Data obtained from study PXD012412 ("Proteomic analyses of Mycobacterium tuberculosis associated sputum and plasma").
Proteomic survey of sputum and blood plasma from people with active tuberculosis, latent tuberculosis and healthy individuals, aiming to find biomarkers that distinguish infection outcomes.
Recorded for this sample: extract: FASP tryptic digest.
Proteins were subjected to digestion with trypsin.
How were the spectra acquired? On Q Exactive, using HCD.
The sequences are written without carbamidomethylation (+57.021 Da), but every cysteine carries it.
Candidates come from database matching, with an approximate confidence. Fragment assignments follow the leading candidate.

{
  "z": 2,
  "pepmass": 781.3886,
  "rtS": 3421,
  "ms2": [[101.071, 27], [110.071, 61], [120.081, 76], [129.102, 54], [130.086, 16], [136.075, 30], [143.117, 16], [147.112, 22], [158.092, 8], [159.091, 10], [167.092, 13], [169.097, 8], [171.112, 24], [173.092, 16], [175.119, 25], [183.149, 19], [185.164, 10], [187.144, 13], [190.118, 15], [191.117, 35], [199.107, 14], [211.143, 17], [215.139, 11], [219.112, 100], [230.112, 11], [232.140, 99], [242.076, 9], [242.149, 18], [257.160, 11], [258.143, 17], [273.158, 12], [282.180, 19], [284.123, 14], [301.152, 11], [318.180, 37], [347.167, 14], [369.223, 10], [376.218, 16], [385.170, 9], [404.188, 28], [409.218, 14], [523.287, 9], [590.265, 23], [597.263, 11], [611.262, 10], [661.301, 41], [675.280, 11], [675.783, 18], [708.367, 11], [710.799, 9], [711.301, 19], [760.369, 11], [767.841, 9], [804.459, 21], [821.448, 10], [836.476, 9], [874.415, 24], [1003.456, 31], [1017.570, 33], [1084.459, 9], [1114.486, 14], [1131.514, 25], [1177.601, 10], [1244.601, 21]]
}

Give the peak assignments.
- y1, 175.119
- y3, 409.218
- y6, 708.367
- y7, 821.448
- y9, 1017.570
- y10, 1177.601
- b2, 199.107
- b4, 385.170
- y1-NH3, 158.092
- a2, 171.112
- a3, 242.149
- immonium F, 120.081

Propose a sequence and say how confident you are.
TPADCPVIAIDSFR
Reliability: high, 99%

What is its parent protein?
Endoplasmic reticulum resident protein 44 (ERP44, Q9BS26, Homo sapiens), residues 314 to 327.

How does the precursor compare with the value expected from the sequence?
Referenced to the computed m/z of 781.3876, the error is +1.3 ppm.

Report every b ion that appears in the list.
b2 and b4.

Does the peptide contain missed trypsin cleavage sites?
There are none.